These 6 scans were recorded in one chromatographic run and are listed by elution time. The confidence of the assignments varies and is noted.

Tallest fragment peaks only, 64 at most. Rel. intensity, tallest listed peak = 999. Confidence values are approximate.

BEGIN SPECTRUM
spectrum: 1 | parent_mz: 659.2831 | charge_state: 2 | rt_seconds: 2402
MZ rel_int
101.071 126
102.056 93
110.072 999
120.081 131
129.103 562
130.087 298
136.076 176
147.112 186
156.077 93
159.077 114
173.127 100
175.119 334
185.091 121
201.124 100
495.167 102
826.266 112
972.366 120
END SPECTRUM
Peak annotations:
- y1, 175.12
- b2, 159.08
- imm(E), 102.06
- imm(F), 120.08
Best hit: TGETFSEDEFR
Estimated confidence: 60%

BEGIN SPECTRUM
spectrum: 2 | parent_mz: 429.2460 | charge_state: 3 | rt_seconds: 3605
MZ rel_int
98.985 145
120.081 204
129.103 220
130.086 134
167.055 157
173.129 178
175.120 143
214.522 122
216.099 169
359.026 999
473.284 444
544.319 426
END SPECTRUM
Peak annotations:
- y1, 175.12
- y4, 473.28
- y5, 544.32
- b2, 216.10
Best hit: SQNVLSLAAQVR
Estimated confidence: 90%
Modified residues: none
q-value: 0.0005

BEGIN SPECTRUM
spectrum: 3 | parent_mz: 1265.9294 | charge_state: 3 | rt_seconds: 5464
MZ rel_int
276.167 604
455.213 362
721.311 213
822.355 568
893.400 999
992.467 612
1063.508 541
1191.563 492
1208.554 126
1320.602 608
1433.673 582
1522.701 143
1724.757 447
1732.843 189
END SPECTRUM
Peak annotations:
- y2, 276.17
- y6, 721.31
- y7, 822.36
- y8, 893.40
- y9, 992.47
- y10, 1063.51
- y11, 1191.56
- y12, 1320.60
- y13, 1433.67
- y16, 1732.84
- b11, 1208.55
- b14, 1522.70
- b16, 1724.76
- int(DPEI), 455.21
Best hit: SHLHTDGFQNASQVSDPEIDALLEQAVATSDQDTR
Estimated confidence: 90%
Modified residues: none
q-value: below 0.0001

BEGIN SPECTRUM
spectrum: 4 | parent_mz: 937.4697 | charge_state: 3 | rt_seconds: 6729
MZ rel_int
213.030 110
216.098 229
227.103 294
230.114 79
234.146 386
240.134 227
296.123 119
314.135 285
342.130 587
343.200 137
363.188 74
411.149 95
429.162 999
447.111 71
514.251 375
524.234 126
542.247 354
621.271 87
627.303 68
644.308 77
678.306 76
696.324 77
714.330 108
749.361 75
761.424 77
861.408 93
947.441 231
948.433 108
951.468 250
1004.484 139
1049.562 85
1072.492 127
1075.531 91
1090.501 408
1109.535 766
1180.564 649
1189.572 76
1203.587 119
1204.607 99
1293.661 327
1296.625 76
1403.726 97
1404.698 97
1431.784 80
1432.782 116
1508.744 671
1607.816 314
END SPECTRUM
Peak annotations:
- y2, 234.15
- y3, 363.19
- y5, 621.27
- y6, 749.36
- y8, 951.47
- y10, 1109.54
- y11, 1180.56
- y12, 1293.66
- y14, 1508.74
- y15, 1607.82
- b3, 314.14
- b4, 429.16
- b5, 542.25
- b7, 714.33
- b8, 861.41
- b9, 948.43
- b11, 1090.50
- b12, 1203.59
- y13-NH3, 1404.70
- b3-H2O, 296.12
- b4-H2O, 411.15
- b5-H2O, 524.23
- b7-H2O, 696.32
- b11-H2O, 1072.49
- a5, 514.25
- int(SQ), 216.10
- int(PE), 227.10
- int(SAA), 230.11
- int(PED), 342.13
- int(SAAI), 343.20
- int(PEDLTA), 627.30
Best hit: SPEDLTAFSAAIVSQLAGTTTKEEEKS
Estimated confidence: 99%
Modified residues: none
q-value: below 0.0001

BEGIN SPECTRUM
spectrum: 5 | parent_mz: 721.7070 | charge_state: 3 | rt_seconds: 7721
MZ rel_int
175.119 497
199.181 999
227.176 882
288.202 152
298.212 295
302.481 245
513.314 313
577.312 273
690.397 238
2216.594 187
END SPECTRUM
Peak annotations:
- y1, 175.12
- y2, 288.20
- y5, 577.31
- y6, 690.40
- b2, 227.18
- b3, 298.21
- y5-CH4SO, 513.31
- a2, 199.18
Best hit: ILAVDDEQM[Oxidation]LTDLLAM[Oxidation]ALR
Estimated confidence: 90%
Modified residues: oxidation on M9 and oxidation on M16
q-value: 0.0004

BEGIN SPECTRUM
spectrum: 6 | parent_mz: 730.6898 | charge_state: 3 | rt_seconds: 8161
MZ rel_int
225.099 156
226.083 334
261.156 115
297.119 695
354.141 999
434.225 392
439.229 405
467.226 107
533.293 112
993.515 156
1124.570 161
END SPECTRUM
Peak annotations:
- y4, 434.23
- y5, 533.29
- y10, 1124.57
- b2, 226.08
- b3, 297.12
- b4, 354.14
- b5, 467.23
- a5, 439.23
- int(SH), 225.10
Best hit: [Gln->pyro-Glu]-QNAGIFDISHMAEFLVTGEK
Estimated confidence: 90%
Modified residues: cyclisation to pyroglutamate on the N-terminus
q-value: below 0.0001

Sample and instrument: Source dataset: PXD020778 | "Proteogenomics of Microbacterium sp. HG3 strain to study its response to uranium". The sample is from Microbacterium sp. Conditions of this sample: strain: HG3. The peptides result from digestion with trypsin. Instrument = Q Exactive HF.